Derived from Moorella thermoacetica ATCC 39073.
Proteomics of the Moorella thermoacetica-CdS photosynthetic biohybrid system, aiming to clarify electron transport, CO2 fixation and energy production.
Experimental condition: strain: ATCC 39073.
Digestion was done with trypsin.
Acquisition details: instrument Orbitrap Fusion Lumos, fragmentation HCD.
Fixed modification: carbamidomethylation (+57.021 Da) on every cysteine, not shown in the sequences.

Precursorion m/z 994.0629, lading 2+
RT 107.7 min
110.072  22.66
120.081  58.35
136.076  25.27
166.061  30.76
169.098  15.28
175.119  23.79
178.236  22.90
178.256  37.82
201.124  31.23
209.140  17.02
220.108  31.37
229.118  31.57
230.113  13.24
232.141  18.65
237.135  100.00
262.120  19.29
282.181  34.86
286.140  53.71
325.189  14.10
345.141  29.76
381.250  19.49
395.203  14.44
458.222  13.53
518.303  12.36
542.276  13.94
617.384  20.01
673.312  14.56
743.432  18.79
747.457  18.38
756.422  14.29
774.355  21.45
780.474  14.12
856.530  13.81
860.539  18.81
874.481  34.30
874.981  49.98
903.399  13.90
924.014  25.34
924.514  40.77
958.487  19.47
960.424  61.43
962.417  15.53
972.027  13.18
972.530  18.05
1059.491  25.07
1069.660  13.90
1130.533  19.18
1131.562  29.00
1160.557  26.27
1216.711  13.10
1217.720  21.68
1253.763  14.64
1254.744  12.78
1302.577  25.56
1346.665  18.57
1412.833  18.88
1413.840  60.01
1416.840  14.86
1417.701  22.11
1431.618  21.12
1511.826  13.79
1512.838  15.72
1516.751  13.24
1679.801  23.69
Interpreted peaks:
345.141: b3
136.076: Imm-Y
743.432: y7
1416.840: y13
1253.763: y12
856.530: y8
458.222: b4
230.113: b2
Match: TQDLLYALNVILQQGAVK
Probability correct: 0.90
Other contenders: none in contention
Calculated monoisotopic mass: 1986.1150 Da | Bond coverage: 7 of 17 | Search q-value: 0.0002 | Neutral mass: 1986.111 Da | Order not shown by the fragments: T1-Q2, A7-V10, L12-K18
Apparently also in the isolation window: DLGLMAMSYGYVYVASVAMGASHSQLMK (3+), giving b2 229.118, b3 286.140, y11 1160.557, y13 1346.665, y14 1417.701